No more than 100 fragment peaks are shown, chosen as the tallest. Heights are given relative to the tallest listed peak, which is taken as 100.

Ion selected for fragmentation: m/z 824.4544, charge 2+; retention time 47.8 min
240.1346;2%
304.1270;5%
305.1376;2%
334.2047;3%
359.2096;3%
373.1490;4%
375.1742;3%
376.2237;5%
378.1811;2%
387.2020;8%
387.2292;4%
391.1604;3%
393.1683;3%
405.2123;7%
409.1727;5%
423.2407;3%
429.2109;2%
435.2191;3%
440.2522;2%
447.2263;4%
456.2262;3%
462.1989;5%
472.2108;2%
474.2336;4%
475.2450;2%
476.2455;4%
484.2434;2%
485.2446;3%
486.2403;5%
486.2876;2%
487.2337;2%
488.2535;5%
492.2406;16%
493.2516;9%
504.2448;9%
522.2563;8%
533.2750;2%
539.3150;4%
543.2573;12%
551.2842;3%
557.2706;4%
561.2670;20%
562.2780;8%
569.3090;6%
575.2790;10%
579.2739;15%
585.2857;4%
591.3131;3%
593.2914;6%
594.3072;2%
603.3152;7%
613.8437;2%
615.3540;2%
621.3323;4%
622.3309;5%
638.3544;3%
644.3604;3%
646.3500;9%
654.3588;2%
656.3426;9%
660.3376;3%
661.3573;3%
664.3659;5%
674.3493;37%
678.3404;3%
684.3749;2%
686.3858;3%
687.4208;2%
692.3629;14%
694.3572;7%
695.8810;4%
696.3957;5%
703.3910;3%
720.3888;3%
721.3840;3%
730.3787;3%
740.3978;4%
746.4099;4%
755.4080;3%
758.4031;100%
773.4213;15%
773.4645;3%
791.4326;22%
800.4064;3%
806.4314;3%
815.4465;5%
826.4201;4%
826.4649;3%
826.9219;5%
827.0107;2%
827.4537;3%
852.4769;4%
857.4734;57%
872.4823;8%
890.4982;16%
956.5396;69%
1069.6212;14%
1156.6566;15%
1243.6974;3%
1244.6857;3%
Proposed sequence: AVSFSSIVVPVDATAGK
Reliability: 0.99
Mods: none; Molecular formula: C74H122N18O24; Mass error: +3.8 ppm; Intensity explained: 64%; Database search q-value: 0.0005; Order not shown by the fragments: A1-S3, D12-A13, T14-K17
Labelled peaks:
b3-H2O: 240.1346
y4: 376.2237
b4-H2O: 387.2020
b4: 405.2123
int(SFSS): 409.1727
b5-H2O: 474.2336
int(PVDAT): 484.2434
b5: 492.2406
a6: 551.2842
b6-H2O: 561.2670
y6: 562.2780
b6: 579.2739
y13-NH3^2: 613.8437
y7: 661.3573
a7: 664.3659
b7-H2O: 674.3493
b7: 692.3629
y14^2: 695.8810
y15-H2O^2: 730.3787
y8-H2O: 740.3978
y8: 758.4031
b8-H2O: 773.4213
b8: 791.4326
prec-H2O^2: 815.4465
y9: 857.4734
b9-H2O: 872.4823
b9: 890.4982
y10: 956.5396
y11: 1069.6212
y12: 1156.6566
y13: 1243.6974

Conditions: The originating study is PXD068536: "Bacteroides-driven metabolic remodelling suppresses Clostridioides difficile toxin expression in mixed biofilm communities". The sample was sourced from Phocaeicola dorei CL02T00C15. The digest was prepared with trypsin. The experiment used timsTOF Pro as its mass spectrometer.